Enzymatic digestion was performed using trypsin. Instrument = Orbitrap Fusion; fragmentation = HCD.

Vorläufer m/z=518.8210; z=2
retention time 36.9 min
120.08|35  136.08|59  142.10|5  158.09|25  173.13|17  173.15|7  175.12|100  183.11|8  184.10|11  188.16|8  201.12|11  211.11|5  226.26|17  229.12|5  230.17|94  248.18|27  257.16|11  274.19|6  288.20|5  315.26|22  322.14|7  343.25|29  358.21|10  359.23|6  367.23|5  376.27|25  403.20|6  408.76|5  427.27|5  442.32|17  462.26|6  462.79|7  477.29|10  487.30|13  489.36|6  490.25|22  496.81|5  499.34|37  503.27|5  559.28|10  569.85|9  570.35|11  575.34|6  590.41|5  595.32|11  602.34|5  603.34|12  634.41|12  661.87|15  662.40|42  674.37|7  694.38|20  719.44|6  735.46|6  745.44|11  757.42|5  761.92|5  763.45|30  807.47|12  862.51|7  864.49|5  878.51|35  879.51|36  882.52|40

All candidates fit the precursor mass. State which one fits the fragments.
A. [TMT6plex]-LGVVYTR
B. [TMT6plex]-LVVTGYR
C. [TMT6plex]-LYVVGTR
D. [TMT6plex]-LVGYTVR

D. b and y ions matched: 5 for A, 6 for B, 4 for C and 10 for D.

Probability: 0.99
Identified fragments:
136.08,immonium Y
158.09,y1-NH3
173.13,internal TV-CO
175.12,y1
183.11,internal TV-H2O
201.12,internal TV
230.17,cleaved tag
257.16,y2-NH3
274.19,y2
315.26,a1
322.14,internal GYT
343.25,b1
358.21,y3-NH3
442.32,b2
499.34,b3
595.32,y5
634.41,a4
662.40,b4
694.38,y6
735.46,a5
745.44,b5-H2O
763.45,b5
862.51,b6